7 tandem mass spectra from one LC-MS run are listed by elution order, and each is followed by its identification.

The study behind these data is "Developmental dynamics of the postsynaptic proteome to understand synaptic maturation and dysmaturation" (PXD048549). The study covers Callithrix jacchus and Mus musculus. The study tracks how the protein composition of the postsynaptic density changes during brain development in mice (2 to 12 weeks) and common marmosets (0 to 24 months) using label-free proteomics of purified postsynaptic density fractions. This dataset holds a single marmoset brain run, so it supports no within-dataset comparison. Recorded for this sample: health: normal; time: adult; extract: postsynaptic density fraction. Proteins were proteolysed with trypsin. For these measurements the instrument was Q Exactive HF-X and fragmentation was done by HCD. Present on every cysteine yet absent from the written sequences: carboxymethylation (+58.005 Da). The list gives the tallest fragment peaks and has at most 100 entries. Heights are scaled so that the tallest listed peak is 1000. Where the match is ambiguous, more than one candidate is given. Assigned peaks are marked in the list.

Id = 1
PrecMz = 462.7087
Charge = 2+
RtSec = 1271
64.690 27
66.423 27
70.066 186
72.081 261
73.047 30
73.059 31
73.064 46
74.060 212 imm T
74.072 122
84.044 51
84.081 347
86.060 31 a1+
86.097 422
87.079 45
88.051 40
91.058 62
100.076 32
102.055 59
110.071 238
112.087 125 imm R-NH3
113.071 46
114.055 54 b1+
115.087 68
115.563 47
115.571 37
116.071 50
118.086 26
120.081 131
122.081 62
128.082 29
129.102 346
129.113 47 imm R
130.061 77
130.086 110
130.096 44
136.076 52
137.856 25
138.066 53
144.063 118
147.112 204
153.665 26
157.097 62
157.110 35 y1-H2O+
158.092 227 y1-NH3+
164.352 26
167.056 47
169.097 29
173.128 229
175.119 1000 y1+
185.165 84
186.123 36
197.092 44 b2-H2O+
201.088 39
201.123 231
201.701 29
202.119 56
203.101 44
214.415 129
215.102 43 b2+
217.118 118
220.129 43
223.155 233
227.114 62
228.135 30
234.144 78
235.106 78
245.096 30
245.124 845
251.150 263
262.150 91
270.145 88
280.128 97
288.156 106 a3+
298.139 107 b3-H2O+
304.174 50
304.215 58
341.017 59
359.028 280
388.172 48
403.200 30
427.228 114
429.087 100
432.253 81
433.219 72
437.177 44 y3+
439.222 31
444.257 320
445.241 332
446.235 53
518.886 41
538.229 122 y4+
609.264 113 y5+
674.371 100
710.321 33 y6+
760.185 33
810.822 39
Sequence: (ac)-ATTATCTR, 99%
Modified residues: acetylation on the N-terminus; Cleavages seen: 6 of 7

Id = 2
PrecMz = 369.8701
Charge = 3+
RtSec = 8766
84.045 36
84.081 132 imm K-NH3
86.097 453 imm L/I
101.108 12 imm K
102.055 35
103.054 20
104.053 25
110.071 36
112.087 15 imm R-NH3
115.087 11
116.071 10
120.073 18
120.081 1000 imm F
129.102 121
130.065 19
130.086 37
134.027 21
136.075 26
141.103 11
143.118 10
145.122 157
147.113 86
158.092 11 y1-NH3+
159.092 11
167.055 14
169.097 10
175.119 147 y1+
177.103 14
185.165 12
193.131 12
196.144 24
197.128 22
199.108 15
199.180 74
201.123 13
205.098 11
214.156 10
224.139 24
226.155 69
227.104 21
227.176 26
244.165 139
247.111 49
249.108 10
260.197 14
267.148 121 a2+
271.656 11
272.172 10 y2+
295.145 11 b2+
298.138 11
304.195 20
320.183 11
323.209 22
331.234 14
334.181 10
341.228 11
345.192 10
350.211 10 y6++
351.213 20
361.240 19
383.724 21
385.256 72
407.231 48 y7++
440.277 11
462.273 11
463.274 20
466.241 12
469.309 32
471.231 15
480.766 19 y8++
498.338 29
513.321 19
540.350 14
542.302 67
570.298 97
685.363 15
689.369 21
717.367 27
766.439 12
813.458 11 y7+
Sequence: FFNIAKDPR, 90%
Modified residues: none; Cleavages seen: 5 of 8

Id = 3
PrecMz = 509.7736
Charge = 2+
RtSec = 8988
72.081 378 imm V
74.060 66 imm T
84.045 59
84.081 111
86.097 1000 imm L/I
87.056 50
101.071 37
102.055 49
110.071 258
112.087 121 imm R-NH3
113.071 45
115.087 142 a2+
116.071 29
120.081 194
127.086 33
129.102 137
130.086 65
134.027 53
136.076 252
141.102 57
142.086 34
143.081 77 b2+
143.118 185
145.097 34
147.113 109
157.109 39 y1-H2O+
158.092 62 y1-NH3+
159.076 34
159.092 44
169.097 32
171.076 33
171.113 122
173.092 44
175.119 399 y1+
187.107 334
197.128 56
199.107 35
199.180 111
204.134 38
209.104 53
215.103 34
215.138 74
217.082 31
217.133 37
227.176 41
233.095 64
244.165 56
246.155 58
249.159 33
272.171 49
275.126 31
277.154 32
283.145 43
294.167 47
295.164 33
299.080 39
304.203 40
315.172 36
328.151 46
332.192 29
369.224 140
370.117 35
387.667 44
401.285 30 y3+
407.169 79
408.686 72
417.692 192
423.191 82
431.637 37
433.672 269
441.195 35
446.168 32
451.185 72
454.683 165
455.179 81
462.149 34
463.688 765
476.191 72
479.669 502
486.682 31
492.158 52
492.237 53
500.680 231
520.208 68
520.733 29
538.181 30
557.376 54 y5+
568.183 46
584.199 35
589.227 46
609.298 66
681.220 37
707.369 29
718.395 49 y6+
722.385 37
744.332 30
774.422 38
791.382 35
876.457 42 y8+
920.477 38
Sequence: AAGTCGVLLR, 95%
Modified residues: only the fixed ones; Cleavages seen: 5 of 9

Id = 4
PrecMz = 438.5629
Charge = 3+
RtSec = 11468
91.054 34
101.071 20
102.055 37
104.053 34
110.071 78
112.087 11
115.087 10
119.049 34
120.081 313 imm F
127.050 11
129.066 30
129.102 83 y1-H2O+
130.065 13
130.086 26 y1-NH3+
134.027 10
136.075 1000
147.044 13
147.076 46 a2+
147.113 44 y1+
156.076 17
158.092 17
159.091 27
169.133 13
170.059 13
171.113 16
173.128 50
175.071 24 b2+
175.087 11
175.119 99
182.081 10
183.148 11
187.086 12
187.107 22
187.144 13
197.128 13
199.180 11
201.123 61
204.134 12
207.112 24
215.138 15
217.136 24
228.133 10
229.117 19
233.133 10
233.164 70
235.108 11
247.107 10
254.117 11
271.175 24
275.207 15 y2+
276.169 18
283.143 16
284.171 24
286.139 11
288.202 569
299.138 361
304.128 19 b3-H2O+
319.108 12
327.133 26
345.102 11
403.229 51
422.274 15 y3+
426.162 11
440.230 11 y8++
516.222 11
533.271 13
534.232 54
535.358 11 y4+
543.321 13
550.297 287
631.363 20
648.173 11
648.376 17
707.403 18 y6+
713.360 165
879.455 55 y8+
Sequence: SSFIGDGDIFKK, 90%
Modified residues: none; Cleavages seen: 7 of 11

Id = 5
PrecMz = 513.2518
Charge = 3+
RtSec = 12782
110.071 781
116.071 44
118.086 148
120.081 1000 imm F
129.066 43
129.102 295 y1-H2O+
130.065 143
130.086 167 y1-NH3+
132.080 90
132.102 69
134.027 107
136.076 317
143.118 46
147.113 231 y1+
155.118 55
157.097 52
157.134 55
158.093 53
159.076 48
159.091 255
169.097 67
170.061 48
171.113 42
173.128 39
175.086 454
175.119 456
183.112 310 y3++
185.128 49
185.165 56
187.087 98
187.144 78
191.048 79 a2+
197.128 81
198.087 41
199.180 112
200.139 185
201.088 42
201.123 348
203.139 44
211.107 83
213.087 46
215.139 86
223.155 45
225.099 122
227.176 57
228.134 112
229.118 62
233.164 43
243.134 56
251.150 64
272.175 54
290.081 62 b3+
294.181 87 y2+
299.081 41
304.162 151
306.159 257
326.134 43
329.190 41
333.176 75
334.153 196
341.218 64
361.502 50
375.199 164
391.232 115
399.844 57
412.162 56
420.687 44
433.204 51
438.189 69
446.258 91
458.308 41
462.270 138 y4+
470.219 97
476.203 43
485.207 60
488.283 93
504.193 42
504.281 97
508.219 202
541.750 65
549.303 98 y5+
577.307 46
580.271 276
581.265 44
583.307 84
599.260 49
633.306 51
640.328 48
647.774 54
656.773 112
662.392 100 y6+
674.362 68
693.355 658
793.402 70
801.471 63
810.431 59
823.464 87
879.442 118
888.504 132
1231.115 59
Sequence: GCALQCAILSPAFK, 99%
Modified residues: only the fixed ones; Cleavages seen: 7 of 13

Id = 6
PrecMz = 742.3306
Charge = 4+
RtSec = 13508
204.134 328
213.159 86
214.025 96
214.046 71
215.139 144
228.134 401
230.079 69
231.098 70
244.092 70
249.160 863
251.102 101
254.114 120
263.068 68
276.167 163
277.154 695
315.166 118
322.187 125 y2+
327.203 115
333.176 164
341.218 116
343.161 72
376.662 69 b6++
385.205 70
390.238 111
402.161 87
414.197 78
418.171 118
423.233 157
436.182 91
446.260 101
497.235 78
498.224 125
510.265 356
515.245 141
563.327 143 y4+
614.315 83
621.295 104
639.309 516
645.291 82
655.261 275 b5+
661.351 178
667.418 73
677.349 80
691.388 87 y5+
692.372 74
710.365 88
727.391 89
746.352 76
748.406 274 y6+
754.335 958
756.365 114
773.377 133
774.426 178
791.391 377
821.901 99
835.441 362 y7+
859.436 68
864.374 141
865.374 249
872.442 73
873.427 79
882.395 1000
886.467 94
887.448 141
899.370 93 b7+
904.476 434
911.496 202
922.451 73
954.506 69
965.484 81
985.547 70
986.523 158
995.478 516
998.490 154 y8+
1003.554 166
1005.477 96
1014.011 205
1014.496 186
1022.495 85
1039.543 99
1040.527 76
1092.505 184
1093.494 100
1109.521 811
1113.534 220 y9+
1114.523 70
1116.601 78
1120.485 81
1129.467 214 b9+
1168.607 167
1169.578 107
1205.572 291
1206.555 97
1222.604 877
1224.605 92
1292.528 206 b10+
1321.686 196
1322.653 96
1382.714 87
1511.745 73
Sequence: RHCAEPFTEYWTCIDYSGQQLFR, 90%
Modified residues: only the fixed ones; Cleavages seen: 12 of 22; Source protein: NADH dehydrogenase [ubiquinone] 1 alpha subcomplex subunit 8 (NDUFA8, A0A8I3WAB5); Protein's organism: Callithrix jacchus

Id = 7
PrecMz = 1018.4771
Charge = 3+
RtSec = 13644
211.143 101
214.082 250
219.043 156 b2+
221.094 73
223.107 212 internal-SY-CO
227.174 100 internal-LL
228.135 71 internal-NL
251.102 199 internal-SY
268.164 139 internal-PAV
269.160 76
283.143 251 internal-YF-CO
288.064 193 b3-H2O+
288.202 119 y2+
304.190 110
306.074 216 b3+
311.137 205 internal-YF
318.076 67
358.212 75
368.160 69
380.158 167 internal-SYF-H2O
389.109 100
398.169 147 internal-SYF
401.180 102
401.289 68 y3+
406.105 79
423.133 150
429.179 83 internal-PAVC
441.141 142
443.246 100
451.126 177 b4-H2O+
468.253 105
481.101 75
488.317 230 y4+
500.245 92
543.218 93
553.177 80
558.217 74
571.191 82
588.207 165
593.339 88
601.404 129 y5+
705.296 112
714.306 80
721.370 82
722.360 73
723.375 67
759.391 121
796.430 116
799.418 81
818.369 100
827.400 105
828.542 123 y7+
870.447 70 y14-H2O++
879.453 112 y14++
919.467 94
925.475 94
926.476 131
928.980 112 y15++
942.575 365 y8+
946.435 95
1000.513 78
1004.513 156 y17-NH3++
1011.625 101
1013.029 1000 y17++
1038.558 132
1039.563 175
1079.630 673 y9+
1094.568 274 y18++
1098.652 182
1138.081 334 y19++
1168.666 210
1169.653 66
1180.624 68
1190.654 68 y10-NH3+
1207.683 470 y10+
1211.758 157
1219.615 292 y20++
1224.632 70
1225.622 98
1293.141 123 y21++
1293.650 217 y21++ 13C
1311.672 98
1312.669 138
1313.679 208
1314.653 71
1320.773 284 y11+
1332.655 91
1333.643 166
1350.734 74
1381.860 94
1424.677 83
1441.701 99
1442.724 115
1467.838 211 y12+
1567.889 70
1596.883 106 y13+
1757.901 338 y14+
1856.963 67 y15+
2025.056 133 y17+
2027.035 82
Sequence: GCSYFYSYPAVCEFLQHNNLLSILR, 99%
Modified residues: only the fixed ones; Cleavages seen: 20 of 24; Source protein: Serine/threonine-protein phosphatase (PPP3CA, U3B0P1); Protein's organism: Callithrix jacchus